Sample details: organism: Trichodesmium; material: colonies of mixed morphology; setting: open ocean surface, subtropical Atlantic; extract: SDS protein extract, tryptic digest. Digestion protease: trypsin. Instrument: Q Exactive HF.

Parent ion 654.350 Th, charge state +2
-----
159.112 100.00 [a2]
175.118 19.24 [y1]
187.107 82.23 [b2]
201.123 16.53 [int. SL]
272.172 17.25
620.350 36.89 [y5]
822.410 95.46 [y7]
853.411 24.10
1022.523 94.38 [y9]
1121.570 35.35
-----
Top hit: SVVSLSDQFLGR
Assignment confidence: fairly high
Close rivals: none
Mods: none
Share of listed intensity explained: 85%